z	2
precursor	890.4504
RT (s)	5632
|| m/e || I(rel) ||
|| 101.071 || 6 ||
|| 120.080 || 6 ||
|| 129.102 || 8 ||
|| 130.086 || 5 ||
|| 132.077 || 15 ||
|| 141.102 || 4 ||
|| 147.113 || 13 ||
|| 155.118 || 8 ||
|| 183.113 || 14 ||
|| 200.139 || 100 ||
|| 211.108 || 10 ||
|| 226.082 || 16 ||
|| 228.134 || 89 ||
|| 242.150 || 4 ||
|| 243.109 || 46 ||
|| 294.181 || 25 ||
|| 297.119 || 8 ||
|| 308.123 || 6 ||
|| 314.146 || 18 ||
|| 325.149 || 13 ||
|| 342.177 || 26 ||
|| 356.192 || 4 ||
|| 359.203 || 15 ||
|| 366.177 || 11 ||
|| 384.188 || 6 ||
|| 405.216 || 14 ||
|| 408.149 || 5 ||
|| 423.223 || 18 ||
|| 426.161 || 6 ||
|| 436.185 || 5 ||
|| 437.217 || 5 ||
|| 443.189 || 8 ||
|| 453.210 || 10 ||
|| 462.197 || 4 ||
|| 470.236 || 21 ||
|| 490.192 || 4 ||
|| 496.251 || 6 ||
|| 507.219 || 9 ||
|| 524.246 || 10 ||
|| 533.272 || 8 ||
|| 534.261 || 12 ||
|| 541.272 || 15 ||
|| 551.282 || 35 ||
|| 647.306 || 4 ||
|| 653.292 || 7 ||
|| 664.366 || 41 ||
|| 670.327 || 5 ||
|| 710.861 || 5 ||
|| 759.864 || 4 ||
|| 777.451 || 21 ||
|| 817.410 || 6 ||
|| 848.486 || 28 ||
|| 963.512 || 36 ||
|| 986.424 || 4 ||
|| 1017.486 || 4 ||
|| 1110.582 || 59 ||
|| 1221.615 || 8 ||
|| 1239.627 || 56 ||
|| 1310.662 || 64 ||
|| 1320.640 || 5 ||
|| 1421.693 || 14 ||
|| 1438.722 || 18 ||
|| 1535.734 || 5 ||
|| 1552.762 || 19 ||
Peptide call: NLNQAEFDALLQEFK
Probability correct: 0.99
Other possibilities: none in contention
Modified residues: none
Chemical formula: C80H122N20O26
Calculated mass: 1778.8839 Da
Source protein: magnesium-protoporphyrin IX monomethyl ester (oxidative) cyclase (AXG93_3884s1390, A0A176WAM2)
Protein positions: 95-109
Measured neutral mass: 1778.886 Da
Order not fixed by the main ion series: N1-L2
Ions assigned:
200.14 a2
228.13 b2
1310.66 y11
1110.58 y9
1239.63 y10
243.11 internal-NQ
664.37 y5
963.51 y8
551.28 y4
848.49 y7
342.18 b3
294.18 y2
777.45 y6
470.24 b4
1552.76 y13
423.22 y3
314.15 internal-NQA
1438.72 y12
541.27 b5
1421.69 y12-NH3
405.22 y3-H2O
325.15 b3-NH3
147.11 y1
211.11 b2-NH3
453.21 b4-NH3
524.25 b5-NH3
533.27 y4-H2O
443.19 internal-NQAE
1221.62 y10-H2O
129.10 y1-H2O
653.29 b6-NH3
120.08 imm. F
101.07 imm. Q
130.09 y1-NH3
710.86 y12-H2O^2
1535.73 y13-NH3
242.15 internal-LQ
356.19 internal-LNQ
986.42 b9-NH3

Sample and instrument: Biological source: Marchantia polymorpha. Sample details: run type: fraction series; material: thallus with rhizoids; pooled conditions: Tak-1, Tak-2, Mpfer-1, Mpmri-1; extract: strong cation exchange fractionation; fraction: SCX fraction 8. Protease for the digest: trypsin. The spectra come from Q Exactive Plus, and fragmentation was by HCD.